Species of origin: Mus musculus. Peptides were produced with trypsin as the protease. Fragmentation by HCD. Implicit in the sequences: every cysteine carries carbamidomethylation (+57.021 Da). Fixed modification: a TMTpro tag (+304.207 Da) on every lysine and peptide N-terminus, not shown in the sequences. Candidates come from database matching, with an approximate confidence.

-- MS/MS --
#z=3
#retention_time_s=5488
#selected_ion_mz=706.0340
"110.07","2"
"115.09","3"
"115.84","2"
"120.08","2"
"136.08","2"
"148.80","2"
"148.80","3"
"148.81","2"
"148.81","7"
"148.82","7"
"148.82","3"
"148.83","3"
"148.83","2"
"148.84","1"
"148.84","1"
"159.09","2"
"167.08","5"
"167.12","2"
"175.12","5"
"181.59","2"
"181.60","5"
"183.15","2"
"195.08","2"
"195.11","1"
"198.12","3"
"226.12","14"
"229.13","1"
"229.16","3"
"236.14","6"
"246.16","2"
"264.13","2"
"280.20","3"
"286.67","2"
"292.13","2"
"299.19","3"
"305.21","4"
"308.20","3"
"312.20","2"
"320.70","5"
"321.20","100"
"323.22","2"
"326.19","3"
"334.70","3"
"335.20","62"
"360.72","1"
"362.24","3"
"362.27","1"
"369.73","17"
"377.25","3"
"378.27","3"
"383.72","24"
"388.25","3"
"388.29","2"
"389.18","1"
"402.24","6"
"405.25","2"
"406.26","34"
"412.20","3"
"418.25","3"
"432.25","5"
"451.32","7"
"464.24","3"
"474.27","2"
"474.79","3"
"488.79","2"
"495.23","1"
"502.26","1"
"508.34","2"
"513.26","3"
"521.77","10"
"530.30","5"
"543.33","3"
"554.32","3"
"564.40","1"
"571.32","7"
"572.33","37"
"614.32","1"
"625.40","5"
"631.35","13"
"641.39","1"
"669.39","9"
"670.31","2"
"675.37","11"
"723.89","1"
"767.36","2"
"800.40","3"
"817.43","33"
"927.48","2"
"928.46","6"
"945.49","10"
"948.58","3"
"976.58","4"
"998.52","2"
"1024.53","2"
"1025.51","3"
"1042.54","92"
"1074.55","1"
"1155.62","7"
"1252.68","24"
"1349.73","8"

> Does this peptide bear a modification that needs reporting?
Yes. To be listed: phosphorylation on S3.

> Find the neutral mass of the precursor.
2115.080 Da. Working: subtract the proton mass 1.00728 from the m/z, then multiply by 3.

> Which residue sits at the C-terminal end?
Arginine, i.e. R.

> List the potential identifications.
  TPS[+79.9663]PPPLPQWTQGVAR | 0.98

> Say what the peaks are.
* 159.09 = immonium W
* 167.12 = int(PP-CO)
* 175.12 = y(1)
* 195.11 = int(PP)
* 198.12 = int(PQ-CO)
* 226.12 = int(PQ)
* 229.13 = y(2)-NH3
* 246.16 = y(2)
* 305.21 = cleaved tag
* 308.20 = int(PPL)
* 378.27 = a(1)
* 402.24 = y(4)
* 405.25 = int(PPPL)
* 406.26 = b(1)
* 412.20 = int(PQW)
* 464.24 = y(8)-H2O++
* 513.26 = y(9)-NH3++
* 521.77 = y(9)++
* 530.30 = y(5)
* 572.33 = b(3)-H3PO4
* 614.32 = y(6)-NH3
* 631.35 = y(6)
* 669.39 = b(4)-H3PO4
* 670.31 = b(3)
* 675.37 = y(12)++
* 723.89 = y(13)++
* 767.36 = b(4)
* 800.40 = y(7)-NH3
* 817.43 = y(7)
* 927.48 = y(8)-H2O
* 928.46 = y(8)-NH3
* 945.49 = y(8)
* 976.58 = b(7)-H3PO4
* 1024.53 = y(9)-H2O
* 1025.51 = y(9)-NH3
* 1042.54 = y(9)
* 1074.55 = b(7)
* 1155.62 = y(10)
* 1252.68 = y(11)
* 1349.73 = y(12)

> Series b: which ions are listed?
b1, b3, b4 and b7.

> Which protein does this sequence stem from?
Proline rich basic protein 1 (Prob1, A0A087WR45), residues 449 to 464.

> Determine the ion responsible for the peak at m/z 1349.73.
The ion y(12) accounts for m/z 1349.73: the last 12 residues (PPLPQWTQGVAR), charge 1+.